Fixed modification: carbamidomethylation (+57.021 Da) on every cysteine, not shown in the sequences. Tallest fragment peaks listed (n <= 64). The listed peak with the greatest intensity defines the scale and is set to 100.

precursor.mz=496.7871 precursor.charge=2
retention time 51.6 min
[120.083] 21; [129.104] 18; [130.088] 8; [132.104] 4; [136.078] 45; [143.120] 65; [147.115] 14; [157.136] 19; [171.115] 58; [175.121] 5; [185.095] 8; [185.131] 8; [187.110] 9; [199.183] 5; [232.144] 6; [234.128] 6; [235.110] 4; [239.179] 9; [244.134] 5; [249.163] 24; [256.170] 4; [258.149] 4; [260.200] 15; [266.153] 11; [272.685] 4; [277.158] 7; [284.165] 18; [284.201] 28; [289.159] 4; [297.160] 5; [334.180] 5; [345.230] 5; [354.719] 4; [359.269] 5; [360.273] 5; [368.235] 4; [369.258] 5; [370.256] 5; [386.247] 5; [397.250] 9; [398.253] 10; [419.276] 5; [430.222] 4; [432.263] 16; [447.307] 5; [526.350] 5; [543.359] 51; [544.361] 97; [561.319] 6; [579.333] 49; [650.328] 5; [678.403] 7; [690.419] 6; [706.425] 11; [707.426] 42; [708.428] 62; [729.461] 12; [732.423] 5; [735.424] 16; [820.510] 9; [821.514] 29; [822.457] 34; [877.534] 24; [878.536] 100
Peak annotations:
y1 +R 175.121
y2 +G 232.144
y3 +I 345.230
y4 +S 432.263
y5 +F 579.333
y6 +V 678.403
y7 +G 735.424
y8 +S 822.457
b2 +GL 171.115
b3 +S 258.149
y5-H2O 561.319
b4-H2O 297.160
a2 143.120
internal SGV 244.134
internal VFS 334.180
immonium F 120.083
ID: GLSGVFSIGR
Reliability: firm, 99%
Other contenders: none
Modifications: none
Precursor error: +14.7 ppm
Explained intensity: 28%
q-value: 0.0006
Measured neutral mass: 991.560 Da
Stretches of unproven order: G1-L2
Likely co-fragmented peptide: LGLYPSVLK, 2+, precursor 495.31. Ions: y1 147.115, y2 260.200, b3 284.201, y3 359.269, y5 543.359, y6 706.425

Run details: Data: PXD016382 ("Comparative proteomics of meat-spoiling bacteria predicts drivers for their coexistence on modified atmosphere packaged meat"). The sample: material: bacterial cells; medium: meat simulation medium; time: exponential growth phase. Proteins were proteolysed with trypsin. The mass spectrometer used was Q Exactive HF-X, with HCD as the fragmentation method.